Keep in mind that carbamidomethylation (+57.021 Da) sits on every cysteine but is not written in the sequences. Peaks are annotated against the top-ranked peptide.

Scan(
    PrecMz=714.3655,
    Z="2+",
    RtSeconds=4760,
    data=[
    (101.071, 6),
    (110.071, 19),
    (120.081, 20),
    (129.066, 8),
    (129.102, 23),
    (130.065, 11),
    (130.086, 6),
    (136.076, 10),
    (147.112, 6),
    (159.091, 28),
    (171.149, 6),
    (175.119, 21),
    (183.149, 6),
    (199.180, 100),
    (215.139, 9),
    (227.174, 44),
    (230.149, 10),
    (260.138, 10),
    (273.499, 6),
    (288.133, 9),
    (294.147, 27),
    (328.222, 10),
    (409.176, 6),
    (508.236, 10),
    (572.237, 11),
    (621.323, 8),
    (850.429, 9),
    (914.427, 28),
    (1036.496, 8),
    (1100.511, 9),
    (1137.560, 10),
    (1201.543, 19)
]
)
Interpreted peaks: 147.112 [y1 +K], 294.147 [y2 +M[Oxidation]], 409.176 [y3 +D], 572.237 [y4 +Y], 914.427 [y7 +TQL], 1100.511 [y8 +W], 1201.543 [y9 +T], 227.174 [b2 +IL], 328.222 [b3 +T], 129.102 [y1-H2O], 130.086 [y1-NH3], 230.149 [y2-CH4SO], 508.236 [y4-CH4SO], 621.323 [y5-CH4SO], 850.429 [y7-CH4SO], 1137.560 [y9-CH4SO], 199.180 [a2], 215.139 [internal LT], 260.138 [internal TW-CO], 288.133 [internal TW], 101.071 [Imm-Q], 136.076 [Imm-Y], 159.091 [Imm-W]
Assignment: ILTWTQLYDM[Oxidation]K
Confidence: confident, 99%
Modified residues: oxidation on M10; Formula: C66H102N14O19S; Intensity explained: 79%; Bond coverage: 7 of 10; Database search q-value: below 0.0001; Order not fixed by the main ion series: T5-L7

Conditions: The sample was taken from Microbacterium sp. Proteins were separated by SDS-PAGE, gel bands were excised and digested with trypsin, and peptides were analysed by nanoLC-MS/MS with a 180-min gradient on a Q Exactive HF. Conditions of this sample: strain: HG3. Proteins were proteolysed with trypsin. Note that the instrument was Q Exactive HF.